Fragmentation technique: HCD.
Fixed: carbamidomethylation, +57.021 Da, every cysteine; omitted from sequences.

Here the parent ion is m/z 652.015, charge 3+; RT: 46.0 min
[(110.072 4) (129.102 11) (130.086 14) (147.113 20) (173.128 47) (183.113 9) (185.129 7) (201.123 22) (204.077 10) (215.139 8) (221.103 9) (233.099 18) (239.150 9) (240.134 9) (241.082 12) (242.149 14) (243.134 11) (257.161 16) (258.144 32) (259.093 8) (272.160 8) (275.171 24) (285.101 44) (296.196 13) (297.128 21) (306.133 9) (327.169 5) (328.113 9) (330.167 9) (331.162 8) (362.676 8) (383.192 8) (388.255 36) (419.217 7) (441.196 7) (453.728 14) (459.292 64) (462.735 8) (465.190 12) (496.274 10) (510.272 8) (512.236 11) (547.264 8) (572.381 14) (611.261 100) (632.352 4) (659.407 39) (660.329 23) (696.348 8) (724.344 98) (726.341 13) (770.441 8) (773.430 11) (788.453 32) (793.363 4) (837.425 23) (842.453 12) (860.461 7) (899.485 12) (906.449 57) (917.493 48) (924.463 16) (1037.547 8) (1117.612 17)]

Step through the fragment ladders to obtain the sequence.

Precursor m/z 652.015, charge 3+, neutral mass 1953.023 Da.

For the y series, read from the C-terminus and start from water plus a proton (19.018):
y1 147.113: +128.095 = K
y2 275.171: +128.058 = Q
y3 388.255: +113.084 = L/I
y4 459.292: +71.037 = A
y5 572.381: +113.089 = L/I
y6 659.407: +87.026 = S
y7 788.453: +129.046 = E
y8 917.493: +129.040 = E
y10 1117.612: +200.119 = a gap (could be L/I + S, or T + V, in either order)
Step from the last y ion to MH+: 836.42 = residues left unassigned

b-ion series, N-terminus onward, starting at 1.007 (a proton):
b2 285.101: +284.094 = a gap (could be H + M(+15.99), in either order)
b ion 611.261: +326.160 = residues left unassigned
b ion 724.344: +113.083 = L/I
b ion 837.425: +113.081 = L/I
b ion 924.463: +87.038 = S
b ion 1037.547: +113.084 = L/I

Reading, N- to C-terminus: (284.094 Da)(326.160 Da)LLSLEESLALQK (unresolved stretches are given as masses). L = Leu or Ile.

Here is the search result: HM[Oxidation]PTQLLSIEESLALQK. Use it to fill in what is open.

The gap of 284.094 is HM[Oxidation], calculated 284.094.
The gap of 326.160 is PTQ, calculated 326.159.
The whole peptide comes to 1953.024 Da, against 1953.023 measured.

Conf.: very strong, 99%
Ion assignments:
mz,ion
147.11,y1+
275.17,y2+
388.26,y3+
459.29,y4+
572.38,y5+
659.41,y6+
788.45,y7+
917.49,y8+
1117.61,y10+
285.10,b2+
611.26,b5+
306.13,b5++
724.34,b6+
362.68,b6++
837.43,b7+
419.22,b7++
924.46,b8+
462.74,b8++
1037.55,b9+
129.10,y1-H2O+
130.09,y1-NH3+
257.16,y2-H2O+
258.14,y2-NH3+
770.44,y7-H2O+
899.49,y8-H2O+
221.10,b2-CH4SO+
465.19,b4-H2O+
233.10,b4-H2O++
547.26,b5-CH4SO+
297.13,b5-H2O++
773.43,b7-CH4SO+
860.46,b8-CH4SO+
906.45,b8-H2O+
453.73,b8-H2O++
510.27,b9-H2O++
696.35,a6+
173.13,internal-LS-CO
183.11,internal-LS-H2O
185.13,internal-LA
201.12,internal-LS
215.14,internal-IE-CO
241.08,internal-EE-H2O
242.15,internal-QL
243.13,internal-IE
259.09,internal-EE
272.16,internal-SLA
327.17,internal-PTQ
330.17,internal-SIE
110.07,immonium H